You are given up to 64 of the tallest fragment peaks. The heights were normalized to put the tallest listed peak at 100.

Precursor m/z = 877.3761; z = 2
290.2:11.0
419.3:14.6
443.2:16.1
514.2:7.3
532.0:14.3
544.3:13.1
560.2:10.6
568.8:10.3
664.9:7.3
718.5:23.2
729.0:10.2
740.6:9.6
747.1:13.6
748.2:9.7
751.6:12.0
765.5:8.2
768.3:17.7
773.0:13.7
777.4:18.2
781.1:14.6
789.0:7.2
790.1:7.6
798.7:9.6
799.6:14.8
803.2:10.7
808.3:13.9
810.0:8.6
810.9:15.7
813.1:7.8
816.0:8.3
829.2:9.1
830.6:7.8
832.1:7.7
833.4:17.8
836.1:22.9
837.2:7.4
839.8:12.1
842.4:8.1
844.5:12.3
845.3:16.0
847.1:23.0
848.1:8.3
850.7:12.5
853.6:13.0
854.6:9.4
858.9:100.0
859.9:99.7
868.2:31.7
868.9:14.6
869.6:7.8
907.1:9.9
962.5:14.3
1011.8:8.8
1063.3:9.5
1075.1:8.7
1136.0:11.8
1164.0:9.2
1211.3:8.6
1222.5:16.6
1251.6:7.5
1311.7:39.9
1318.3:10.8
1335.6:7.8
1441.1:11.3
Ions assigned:
290.2  y2
419.3  y3
718.5  y6
962.5  y8
1311.7  y11
777.4  y13++
443.2  b4
544.3  b5
1222.5  b11
1335.6  b12
514.2  y4-H2O
830.6  y7-NH3
868.2  parent-H2O++
Rank 1: AELETM[Oxidation]TDEGEIEDR
Certainty: 99%
Modified residues: oxidation on M6; Chemical formula: C69H112N18O33S; Calculated monoisotopic mass: 1752.7360 Da; Precursor error: +0.9 ppm; Cleavages seen: 8 of 14; Protein match: Phosphoglucomutase (B2M23_05965, A0AAC9W2L6); Residues: 22-36; Measured neutral mass: 1752.738 Da; Order taken from the database: A1-E2, L3-E4, M6-T7, D8-E9, G10-E11, D14-R15

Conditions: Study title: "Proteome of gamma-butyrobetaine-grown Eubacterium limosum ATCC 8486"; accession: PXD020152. Source organism: Eubacterium limosum. The protease here was trypsin. These spectra were measured on Orbitrap Fusion. Fragments were measured at unit resolution, so match them within 0.5 m/z.